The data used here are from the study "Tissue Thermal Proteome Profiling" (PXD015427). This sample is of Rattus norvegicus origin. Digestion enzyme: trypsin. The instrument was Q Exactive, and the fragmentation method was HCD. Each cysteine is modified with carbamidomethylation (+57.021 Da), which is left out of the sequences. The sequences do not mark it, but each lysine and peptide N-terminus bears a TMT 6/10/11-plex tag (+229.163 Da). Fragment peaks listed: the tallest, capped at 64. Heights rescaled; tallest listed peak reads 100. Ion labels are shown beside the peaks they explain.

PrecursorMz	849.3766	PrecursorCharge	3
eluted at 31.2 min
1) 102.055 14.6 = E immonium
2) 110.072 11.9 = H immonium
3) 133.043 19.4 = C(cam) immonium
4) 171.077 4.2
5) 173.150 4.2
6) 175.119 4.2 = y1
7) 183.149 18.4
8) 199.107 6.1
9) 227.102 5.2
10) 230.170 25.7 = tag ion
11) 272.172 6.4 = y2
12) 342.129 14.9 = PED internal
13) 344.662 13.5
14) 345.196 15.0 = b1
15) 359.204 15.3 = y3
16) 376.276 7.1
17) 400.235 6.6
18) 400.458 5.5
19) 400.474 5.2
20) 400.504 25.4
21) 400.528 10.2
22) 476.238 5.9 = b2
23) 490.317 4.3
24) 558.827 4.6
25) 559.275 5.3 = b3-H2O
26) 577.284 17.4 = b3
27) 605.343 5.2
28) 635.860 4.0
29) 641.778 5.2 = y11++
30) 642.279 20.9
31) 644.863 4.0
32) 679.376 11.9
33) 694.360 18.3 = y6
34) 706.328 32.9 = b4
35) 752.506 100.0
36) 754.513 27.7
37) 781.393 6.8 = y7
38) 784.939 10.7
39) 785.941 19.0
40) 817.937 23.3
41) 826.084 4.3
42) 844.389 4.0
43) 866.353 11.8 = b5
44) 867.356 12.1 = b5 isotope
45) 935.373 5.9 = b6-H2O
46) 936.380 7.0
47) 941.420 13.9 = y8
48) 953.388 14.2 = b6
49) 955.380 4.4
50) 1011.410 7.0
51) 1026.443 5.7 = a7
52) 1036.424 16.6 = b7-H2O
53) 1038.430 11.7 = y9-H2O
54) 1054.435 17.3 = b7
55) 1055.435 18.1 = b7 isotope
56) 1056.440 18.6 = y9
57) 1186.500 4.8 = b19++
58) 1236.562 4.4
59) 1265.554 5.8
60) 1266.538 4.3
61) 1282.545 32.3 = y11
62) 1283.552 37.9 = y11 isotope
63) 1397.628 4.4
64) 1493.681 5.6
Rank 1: DMTECSTPLPEDCSPTHSPR (confident, 99%)
Modified residues: only the fixed ones
Molecular formula: C100[13C]4H165N28[15N]O39S3
Mass error: -0.3 ppm
Bond coverage: 15 of 19
Taxon: Rattus norvegicus
Order not fixed by the main ion series: P8-L9, P10-E11, P15-H17